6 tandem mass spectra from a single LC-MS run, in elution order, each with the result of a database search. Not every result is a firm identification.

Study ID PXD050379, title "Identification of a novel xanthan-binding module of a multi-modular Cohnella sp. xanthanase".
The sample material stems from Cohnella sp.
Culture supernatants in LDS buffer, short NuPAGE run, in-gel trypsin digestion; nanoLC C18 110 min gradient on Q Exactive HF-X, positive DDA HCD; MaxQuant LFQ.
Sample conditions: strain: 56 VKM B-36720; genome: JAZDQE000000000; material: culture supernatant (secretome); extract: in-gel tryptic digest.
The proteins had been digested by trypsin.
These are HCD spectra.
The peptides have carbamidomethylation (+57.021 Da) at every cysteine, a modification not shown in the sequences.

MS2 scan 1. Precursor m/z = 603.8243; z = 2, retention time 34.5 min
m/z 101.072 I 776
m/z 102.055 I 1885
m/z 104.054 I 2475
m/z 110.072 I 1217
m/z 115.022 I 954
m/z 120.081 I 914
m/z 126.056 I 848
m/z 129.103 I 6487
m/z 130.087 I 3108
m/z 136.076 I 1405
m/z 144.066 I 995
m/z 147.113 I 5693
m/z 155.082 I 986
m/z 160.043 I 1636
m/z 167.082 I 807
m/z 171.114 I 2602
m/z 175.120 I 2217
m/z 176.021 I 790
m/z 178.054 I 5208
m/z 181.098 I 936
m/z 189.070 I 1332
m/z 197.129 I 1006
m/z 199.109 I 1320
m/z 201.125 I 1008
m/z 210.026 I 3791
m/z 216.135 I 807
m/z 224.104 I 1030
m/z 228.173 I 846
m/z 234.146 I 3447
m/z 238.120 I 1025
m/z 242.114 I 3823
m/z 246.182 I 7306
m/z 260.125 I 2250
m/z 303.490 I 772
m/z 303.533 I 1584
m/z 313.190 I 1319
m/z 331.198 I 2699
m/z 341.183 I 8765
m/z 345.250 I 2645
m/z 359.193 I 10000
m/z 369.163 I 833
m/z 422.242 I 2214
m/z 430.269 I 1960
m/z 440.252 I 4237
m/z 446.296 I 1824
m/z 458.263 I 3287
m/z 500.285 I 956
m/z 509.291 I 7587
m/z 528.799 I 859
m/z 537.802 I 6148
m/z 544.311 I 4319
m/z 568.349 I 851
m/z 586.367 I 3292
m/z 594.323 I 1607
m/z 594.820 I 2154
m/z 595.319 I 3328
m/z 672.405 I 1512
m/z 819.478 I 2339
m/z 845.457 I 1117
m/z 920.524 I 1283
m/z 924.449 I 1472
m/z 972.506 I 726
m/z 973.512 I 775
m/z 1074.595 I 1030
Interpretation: MGPTFKPNVSK picked at isotope +1
How sure: 99%
Formula: C54H88N14O15S
Matched intensity: 37%
Source protein: Large ribosomal subunit protein bL34 (rpmH, A0A3D9KB49)
Ions assigned: y(1) 147.11; y(2) 234.15; y(5) 544.31; y(6) 672.41; y(7) 819.48; y(8) 920.52; y(9)++ 509.29; y(10) 1074.60; y(10)++ 537.80; b(2) 189.07; b(9) 972.51; y(1)-H2O 129.10; y(1)-NH3 130.09; y(2)-H2O 216.14; y(9)-H2O++ 500.29; y(10)-H2O++ 528.80; b(4)-H2O 369.16; parent-H2O++ 594.32; immonium M 104.05; immonium F 120.08; parent-H2O++ iso1 594.82; b(9) iso1 973.51

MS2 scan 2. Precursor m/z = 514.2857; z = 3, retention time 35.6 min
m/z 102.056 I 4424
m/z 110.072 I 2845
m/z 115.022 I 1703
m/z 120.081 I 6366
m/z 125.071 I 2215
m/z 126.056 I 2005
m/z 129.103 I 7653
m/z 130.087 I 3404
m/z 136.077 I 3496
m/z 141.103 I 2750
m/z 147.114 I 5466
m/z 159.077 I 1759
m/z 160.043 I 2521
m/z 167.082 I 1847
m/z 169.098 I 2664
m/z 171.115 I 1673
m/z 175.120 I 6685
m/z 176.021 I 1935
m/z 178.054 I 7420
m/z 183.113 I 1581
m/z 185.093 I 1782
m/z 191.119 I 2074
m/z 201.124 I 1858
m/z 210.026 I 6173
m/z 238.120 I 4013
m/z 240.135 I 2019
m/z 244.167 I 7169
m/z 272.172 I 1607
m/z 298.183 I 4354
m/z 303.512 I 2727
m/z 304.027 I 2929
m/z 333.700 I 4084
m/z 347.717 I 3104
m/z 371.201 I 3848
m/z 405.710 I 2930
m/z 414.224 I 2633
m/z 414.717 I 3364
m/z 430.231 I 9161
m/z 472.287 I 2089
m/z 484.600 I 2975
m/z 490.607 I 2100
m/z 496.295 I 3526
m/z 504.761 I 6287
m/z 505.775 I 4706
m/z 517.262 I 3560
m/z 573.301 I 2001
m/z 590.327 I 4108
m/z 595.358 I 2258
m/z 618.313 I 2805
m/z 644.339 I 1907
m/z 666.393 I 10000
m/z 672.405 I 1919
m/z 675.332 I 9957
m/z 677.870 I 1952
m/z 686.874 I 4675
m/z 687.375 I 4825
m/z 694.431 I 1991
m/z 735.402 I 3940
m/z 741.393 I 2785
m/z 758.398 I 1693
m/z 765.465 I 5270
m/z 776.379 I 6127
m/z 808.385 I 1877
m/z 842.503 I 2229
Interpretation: APVRVE(me)VTGTSPGEK
How sure: 50%
Also possible: APVR(me)VEVTGTSPGEK (35%)
Source protein: Large ribosomal subunit protein bL25 (rplY, A0ABT6TT01)
Ions assigned under the best match: y(1) 147.11; y(4) 430.23; y(5) 517.26; y(6) 618.31; y(7) 675.33; y(8) 776.38; y(13)++ 686.87; y(14)++ 735.40; y(14)+++ 490.61; b(2) 169.10; b(6) 666.39; b(6)++ 333.70; b(7) 765.47; y(1)-H2O 129.10; y(1)-NH3 130.09; y(13)-H2O++ 677.87; a(2) 141.10; PVRVE(me) internal 595.36; PVRVE(me)V internal 694.43; immonium E 102.06; y(13)++ iso1 687.38

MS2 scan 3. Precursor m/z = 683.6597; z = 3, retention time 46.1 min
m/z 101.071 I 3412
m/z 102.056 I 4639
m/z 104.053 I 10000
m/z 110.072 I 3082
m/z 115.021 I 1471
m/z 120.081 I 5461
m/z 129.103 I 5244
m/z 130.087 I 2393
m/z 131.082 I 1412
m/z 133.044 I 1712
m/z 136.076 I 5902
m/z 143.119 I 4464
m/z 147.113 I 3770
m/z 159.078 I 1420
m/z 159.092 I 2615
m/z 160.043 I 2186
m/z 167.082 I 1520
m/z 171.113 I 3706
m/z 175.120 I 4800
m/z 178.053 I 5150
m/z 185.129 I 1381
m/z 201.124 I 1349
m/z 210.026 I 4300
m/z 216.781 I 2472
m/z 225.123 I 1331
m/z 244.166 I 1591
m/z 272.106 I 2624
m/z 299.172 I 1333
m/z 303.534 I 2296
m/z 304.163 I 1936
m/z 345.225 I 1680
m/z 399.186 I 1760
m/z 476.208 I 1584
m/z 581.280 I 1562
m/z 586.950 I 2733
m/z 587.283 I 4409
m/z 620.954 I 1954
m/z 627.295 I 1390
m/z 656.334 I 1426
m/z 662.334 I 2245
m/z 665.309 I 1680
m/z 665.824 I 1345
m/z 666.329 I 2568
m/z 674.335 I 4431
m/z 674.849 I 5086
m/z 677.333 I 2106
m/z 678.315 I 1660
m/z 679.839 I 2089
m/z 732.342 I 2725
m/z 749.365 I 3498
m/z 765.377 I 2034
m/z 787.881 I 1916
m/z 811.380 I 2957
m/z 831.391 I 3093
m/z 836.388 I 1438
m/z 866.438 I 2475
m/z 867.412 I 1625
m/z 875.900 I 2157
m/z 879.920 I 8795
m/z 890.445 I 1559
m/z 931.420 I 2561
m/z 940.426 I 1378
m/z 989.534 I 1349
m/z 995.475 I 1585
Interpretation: GTMPSVDIDHETAAYDAVR picked at isotope +1
How sure: 99%
Formula: C86H134N24O32S
Matched intensity: 37%
Source protein: Catabolite control protein A (ccpA, A0ABT6TI11)
Ions assigned: y(1) 175.12; y(3) 345.23; y(7) 765.38; y(8) 866.44; y(9) 995.48; y(14)++ 787.88; y(15)++ 831.39; y(16)++ 879.92; y(16)+++ 586.95; b(2) 159.08; y(6)-NH3 677.33; b(3)-H2O 272.11; a(2) 131.08; PSVD internal 399.19; immonium E 102.06; immonium M 104.05; immonium H 110.07; immonium Y 136.08; y(16)+++ iso1 587.28

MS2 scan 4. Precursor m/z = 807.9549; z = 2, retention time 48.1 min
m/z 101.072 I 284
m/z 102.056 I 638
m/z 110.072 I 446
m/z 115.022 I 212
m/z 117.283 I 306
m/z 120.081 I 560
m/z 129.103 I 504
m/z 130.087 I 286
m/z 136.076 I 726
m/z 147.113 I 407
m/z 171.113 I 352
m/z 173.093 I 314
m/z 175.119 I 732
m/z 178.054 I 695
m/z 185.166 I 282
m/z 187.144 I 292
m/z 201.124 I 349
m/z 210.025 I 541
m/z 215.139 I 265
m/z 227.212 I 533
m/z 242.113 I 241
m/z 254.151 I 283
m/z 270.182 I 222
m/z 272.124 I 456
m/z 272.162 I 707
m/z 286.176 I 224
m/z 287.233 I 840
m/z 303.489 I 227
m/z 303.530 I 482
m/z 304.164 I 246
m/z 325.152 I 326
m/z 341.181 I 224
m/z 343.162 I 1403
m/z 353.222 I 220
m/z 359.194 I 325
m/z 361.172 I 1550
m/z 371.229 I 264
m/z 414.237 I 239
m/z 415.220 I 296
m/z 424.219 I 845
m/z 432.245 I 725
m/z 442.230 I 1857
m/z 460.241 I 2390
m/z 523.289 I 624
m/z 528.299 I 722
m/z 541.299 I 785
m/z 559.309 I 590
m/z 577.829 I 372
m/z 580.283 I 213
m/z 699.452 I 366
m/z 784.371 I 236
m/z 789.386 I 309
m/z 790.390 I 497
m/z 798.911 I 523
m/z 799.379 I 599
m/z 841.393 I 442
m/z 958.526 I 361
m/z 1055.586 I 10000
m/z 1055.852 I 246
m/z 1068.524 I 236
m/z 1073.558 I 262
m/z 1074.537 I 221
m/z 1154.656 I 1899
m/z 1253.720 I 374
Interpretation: TSTAVVPGSDAAVVAIR picked at isotope +1
How sure: 90%
Formula: C69H120N20O24
Matched intensity: 64%
Source protein: Phosphoribosylformylglycinamidine synthase subunit PurL (purL, A0ABT6TN92)
Ions assigned: y(1) 175.12; y(7) 699.45; y(10) 958.53; y(11) 1055.59; y(11)++ 528.30; y(12) 1154.66; y(12)++ 577.83; y(13) 1253.72; b(4) 361.17; b(5) 460.24; b(6) 559.31; b(3)-H2O 272.12; b(4)-H2O 343.16; b(5)-H2O 442.23; b(6)-H2O 541.30; a(5) 432.25; AV internal 171.11; TA internal 173.09; PGS internal 242.11; VPG internal 254.15; AVV internal 270.18; TAV internal 272.16; VPGS internal 341.18; VVPG internal 353.22; STAV internal 359.19; TAVV internal 371.23

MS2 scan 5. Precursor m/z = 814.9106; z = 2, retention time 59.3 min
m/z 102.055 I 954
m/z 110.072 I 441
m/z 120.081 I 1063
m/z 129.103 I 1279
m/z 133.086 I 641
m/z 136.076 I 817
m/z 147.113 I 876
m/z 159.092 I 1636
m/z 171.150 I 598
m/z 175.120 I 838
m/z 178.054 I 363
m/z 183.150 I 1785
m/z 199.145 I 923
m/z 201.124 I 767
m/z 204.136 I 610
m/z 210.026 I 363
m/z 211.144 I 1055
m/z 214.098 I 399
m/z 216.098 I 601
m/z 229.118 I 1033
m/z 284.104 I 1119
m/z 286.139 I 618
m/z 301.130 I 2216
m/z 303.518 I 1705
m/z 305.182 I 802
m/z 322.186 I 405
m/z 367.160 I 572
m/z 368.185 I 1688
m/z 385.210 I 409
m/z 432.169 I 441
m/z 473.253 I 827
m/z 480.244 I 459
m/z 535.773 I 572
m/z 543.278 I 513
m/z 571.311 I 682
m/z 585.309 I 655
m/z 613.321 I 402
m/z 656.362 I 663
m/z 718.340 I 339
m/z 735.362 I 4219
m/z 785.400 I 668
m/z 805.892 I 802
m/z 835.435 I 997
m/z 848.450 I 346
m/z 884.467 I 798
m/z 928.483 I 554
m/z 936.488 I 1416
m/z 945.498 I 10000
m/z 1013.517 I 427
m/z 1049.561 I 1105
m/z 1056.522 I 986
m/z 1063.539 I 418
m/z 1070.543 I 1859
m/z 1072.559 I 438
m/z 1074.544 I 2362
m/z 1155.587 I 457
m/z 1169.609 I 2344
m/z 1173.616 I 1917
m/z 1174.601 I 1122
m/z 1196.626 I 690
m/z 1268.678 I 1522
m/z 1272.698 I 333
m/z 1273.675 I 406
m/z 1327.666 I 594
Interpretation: WNMFLTGQTMITGK picked at isotope +1
How sure: 99%
Formula: C73H114N18O20S2
Matched intensity: 23%
Source protein: Extracellular solute-binding protein (KB449_27180, A0ABT6TP85)
Ions assigned: y(1) 147.11; y(2) 204.14; y(3) 305.18; y(8) 835.44; y(9) 936.49; y(10) 1049.56; y(11) 1196.63; y(12) 1327.67; b(2) 301.13; b(3) 432.17; y(1)-H2O 129.10; b(2)-NH3 284.10; parent-NH3++ 805.89; immonium F 120.08; immonium W 159.09

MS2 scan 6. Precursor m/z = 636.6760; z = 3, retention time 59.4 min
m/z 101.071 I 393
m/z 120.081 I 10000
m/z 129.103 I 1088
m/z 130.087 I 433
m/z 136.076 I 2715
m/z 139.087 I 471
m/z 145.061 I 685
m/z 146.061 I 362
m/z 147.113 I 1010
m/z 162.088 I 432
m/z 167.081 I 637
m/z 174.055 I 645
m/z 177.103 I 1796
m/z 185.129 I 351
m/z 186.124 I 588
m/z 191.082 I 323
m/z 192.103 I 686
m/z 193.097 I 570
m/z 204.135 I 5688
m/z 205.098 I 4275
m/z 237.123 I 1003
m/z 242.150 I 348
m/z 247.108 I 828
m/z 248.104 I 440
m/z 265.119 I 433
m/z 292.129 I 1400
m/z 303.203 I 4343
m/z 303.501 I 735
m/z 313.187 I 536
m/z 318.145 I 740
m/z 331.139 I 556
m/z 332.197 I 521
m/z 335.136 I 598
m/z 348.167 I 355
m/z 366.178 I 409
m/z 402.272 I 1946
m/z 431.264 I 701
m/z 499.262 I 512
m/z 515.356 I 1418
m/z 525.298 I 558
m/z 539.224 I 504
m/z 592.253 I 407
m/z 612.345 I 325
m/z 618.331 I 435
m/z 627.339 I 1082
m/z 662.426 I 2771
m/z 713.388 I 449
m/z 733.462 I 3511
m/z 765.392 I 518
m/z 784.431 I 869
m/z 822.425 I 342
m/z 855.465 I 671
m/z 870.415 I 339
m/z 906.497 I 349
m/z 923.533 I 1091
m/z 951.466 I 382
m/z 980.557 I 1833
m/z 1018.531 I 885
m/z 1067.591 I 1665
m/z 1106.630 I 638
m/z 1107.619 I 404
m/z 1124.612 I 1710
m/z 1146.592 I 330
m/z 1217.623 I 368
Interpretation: YTALQLAQYAATLASHGK picked at isotope +1
How sure: 98%
Formula: C86H135N23O26
Matched intensity: 27%
Ions assigned: y(1) 147.11; y(2) 204.14; y(5) 499.26; y(6) 612.35; y(7) 713.39; y(8) 784.43; y(9) 855.47; y(10) 1018.53; y(11) 1146.59; y(12) 1217.62; b(2) 265.12; y(1)-H2O 129.10; y(1)-NH3 130.09; y(2)-H2O 186.12; b(2)-H2O 247.11; b(3)-H2O 318.15; a(2) 237.12; ALQ internal 313.19; immonium Q 101.07; immonium Y 136.08